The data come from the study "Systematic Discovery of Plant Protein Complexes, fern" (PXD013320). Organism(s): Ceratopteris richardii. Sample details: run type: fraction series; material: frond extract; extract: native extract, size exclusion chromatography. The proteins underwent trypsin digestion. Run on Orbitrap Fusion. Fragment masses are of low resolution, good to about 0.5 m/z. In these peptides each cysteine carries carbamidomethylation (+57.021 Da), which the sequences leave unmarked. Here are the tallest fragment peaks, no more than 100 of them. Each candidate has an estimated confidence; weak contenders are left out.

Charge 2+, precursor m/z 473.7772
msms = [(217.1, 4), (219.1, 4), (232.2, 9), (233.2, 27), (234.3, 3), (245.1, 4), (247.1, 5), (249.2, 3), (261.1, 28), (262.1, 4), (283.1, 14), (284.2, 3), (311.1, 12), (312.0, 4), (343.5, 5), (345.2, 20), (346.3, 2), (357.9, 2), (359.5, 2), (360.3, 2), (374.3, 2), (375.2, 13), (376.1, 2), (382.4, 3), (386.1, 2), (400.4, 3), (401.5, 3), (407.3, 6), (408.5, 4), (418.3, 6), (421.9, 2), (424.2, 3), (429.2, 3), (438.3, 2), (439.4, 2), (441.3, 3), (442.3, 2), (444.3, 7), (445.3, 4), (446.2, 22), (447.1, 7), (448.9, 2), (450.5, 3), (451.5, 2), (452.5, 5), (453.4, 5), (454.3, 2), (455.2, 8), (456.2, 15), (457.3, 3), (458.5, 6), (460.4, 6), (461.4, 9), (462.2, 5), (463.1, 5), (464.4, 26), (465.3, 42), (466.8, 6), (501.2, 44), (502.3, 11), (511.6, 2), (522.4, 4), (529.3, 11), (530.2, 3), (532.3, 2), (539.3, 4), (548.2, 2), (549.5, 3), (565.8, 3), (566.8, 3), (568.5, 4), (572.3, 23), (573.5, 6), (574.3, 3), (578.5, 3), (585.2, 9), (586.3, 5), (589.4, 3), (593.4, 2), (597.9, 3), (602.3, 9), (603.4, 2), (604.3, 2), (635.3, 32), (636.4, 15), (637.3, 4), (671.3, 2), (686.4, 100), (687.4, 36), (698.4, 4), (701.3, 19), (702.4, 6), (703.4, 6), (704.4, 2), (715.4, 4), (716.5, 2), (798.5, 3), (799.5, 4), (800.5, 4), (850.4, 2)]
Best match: FLNAGVLGR, high
Modified residues: none | Elemental formula: C43H71N13O11 | Theoretical neutral mass: 945.5396 Da | Intensity explained: 48% | Backbone bonds with an ion: 7 of 8
Fragment matches: y2 (232.2), y3 (345.2), y4 (444.3), y5 (501.2), y6 (572.3), y7 (686.4), y8 (799.5), b2 (261.1), b3 (375.2), b4 (446.2), b6 (602.3), b7 (715.4), b4-NH3 (429.2), b6-NH3 (585.2), b7-NH3 (698.4), a2 (233.2), b3 iso1 (376.1), b4 iso1 (447.1), y5 iso1 (502.3), y6 iso1 (573.5), b6 iso1 (603.4), y7 iso1 (687.4), b7 iso1 (716.5)